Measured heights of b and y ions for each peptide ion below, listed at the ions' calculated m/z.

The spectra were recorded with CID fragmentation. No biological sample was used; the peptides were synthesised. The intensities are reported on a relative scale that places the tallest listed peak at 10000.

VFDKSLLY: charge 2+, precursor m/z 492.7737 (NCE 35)
182.081 = 3101 [y1+]
247.144 = 2700 [b2+]
295.165 = 900 [y2+]
362.171 = 600 [b3+]
402.237 = 800 [b7++]
408.249 = 100 [y3+]
443.239 = 300 [y7++]
623.376 = 600 [y5+]
690.382 = 1200 [b6+]
738.403 = 10000 [y6+]
803.466 = 7500 [b7+]
885.472 = 1400 [y7+]

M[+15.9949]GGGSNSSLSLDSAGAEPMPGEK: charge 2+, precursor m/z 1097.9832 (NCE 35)
430.230 = 6602 [y4+]
520.182 = 200 [b6+]
537.250 = 200 [y11++]
561.270 = 300 [y5+]
607.214 = 200 [b7+]
658.323 = 10000 [y6+]
694.246 = 200 [b8+]
751.364 = 200 [y15++]
787.365 = 3899 [y7+]
807.330 = 1000 [b9+]
858.403 = 1700 [y8+]
894.362 = 700 [b10+]
895.417 = 700 [y18++]
915.424 = 6401 [y9+]
967.444 = 200 [y20++]
986.461 = 2500 [y10+]
995.955 = 200 [y21++]
1007.446 = 500 [b11+]
1073.493 = 5000 [y11+]
1122.473 = 3401 [b12+]
1188.520 = 4399 [y12+]
1209.505 = 400 [b13+]
1280.542 = 1700 [b14+]
1301.604 = 2500 [y13+]
1337.564 = 400 [b15+]
1388.636 = 9800 [y14+]
1408.601 = 2500 [b16+]
1501.720 = 3000 [y15+]
1537.643 = 6602 [b17+]
1588.752 = 1100 [y16+]
1675.784 = 500 [y17+]
1765.737 = 4700 [b19+]
1789.827 = 200 [y18+]
1862.790 = 300 [b20+]
1876.859 = 200 [y19+]
1990.902 = 200 [y21+]

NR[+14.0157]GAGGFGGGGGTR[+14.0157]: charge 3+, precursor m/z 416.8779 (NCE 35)
171.598 = 400 [b3++]
189.135 = 300 [y1+]
202.616 = 200 [y4++]
231.127 = 1400 [y5++]
259.638 = 3701 [y6++]
288.148 = 10000 [y7++]
290.182 = 700 [y2+]
337.672 = 4099 [b7++]
342.188 = 200 [b3+]
347.204 = 3601 [y3+]
361.683 = 2600 [y8++]
366.183 = 6299 [b8++]
390.193 = 2200 [y9++]
394.694 = 3899 [b9++]
404.225 = 7202 [y4+]
423.204 = 600 [b10++]
451.715 = 3000 [b11++]
461.247 = 8398 [y5+]
470.247 = 300 [b5+]
480.226 = 600 [b12++]
482.733 = 300 [y12++]
518.268 = 6899 [y6+]
527.268 = 1801 [b6+]
530.750 = 500 [b13++]
567.792 = 200 [y13++]
575.290 = 5601 [y7+]
674.337 = 6602 [b7+]
722.358 = 100 [y8+]
731.358 = 2300 [b8+]
788.380 = 400 [b9+]

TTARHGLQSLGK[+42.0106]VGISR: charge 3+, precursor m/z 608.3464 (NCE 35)
188.121 = 200 [y3++]
203.103 = 200 [b2+]
215.624 = 400 [b4++]
216.632 = 200 [y4++]
262.151 = 900 [y2+]
284.154 = 200 [b5++]
312.664 = 400 [b6++]
351.219 = 600 [y6++]
369.206 = 900 [b7++]
375.235 = 900 [y3+]
379.730 = 400 [y7++]
430.241 = 700 [b4+]
432.257 = 5498 [y4+]
433.236 = 4700 [b8++]
436.272 = 400 [y8++]
476.752 = 3799 [b9++]
479.788 = 500 [y9++]
531.325 = 4299 [y5+]
533.294 = 5098 [b10++]
543.817 = 10000 [y10++]
561.804 = 1801 [b11++]
567.300 = 1300 [b5+]
600.359 = 1700 [y11++]
624.321 = 500 [b6+]
628.870 = 300 [y12++]
646.857 = 7202 [b12++]
696.391 = 6499 [b13++]
697.399 = 1400 [y13++]
701.430 = 1600 [y6+]
724.902 = 2500 [b14++]
737.405 = 1300 [b7+]
758.452 = 8701 [y7+]
775.450 = 300 [y14++]
781.444 = 2700 [b15++]
810.968 = 1899 [y15++]
824.960 = 500 [b16++]
861.492 = 300 [y16++]
865.464 = 600 [b8+]
871.536 = 1400 [y8+]
952.496 = 300 [b9+]
958.568 = 2100 [y9+]
1065.580 = 400 [b10+]
1086.627 = 300 [y10+]
1122.601 = 200 [b11+]

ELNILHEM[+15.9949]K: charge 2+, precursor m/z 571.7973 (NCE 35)
243.134 = 1000 [b2+]
294.148 = 1700 [y2+]
357.177 = 1899 [b3+]
393.713 = 400 [y6++]
423.191 = 1500 [y3+]
425.227 = 1000 [b7++]
450.734 = 10000 [y7++]
470.261 = 1300 [b4+]
498.745 = 600 [b8++]
507.276 = 2500 [y8++]
560.250 = 5298 [y4+]
583.345 = 600 [b5+]
673.334 = 5298 [y5+]
720.404 = 1600 [b6+]
786.418 = 1700 [y6+]
849.446 = 1500 [b7+]
900.461 = 2000 [y7+]
996.482 = 900 [b8+]
1013.545 = 300 [y8+]

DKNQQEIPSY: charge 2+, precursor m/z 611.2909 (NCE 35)
269.113 = 400 [y2+]
366.166 = 8101 [y3+]
477.238 = 200 [b8++]
479.250 = 1000 [y4+]
486.231 = 100 [b4+]
520.754 = 600 [b9++]
736.351 = 200 [y6+]
743.332 = 1000 [b6+]
856.416 = 10000 [b7+]
978.453 = 100 [y8+]
1040.501 = 200 [b9+]

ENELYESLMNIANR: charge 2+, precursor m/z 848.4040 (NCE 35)
289.162 = 800 [y2+]
360.199 = 3401 [y3+]
373.135 = 800 [b3+]
473.283 = 1899 [y4+]
486.219 = 600 [b4+]
587.326 = 6201 [y5+]
605.798 = 500 [y10++]
649.283 = 1600 [b5+]
662.340 = 500 [y11++]
718.366 = 10000 [y6+]
726.861 = 1100 [y12++]
778.325 = 1801 [b6+]
783.883 = 700 [y13++]
831.451 = 5898 [y7+]
865.357 = 800 [b7+]
918.483 = 7402 [y8+]
978.441 = 2800 [b8+]
1047.525 = 8198 [y9+]
1109.482 = 2300 [b9+]
1210.589 = 7202 [y10+]
1223.525 = 1000 [b10+]
1323.673 = 1600 [y11+]
1336.609 = 3401 [b11+]
1407.646 = 1300 [b12+]
1452.715 = 300 [y12+]
1521.689 = 600 [b13+]

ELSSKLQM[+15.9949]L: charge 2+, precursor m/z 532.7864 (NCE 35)
243.134 = 2174 [b2+]
279.137 = 10000 [y2+]
330.166 = 435 [b3+]
407.196 = 3262 [y3+]
411.723 = 4131 [y7++]
417.198 = 1087 [b4+]
467.239 = 6089 [b8++]
468.265 = 435 [y8++]
520.280 = 3696 [y4+]
545.293 = 652 [b5+]
648.375 = 2174 [y5+]
658.377 = 652 [b6+]
735.407 = 2174 [y6+]
786.436 = 2174 [b7+]
822.439 = 6738 [y7+]
933.471 = 435 [b8+]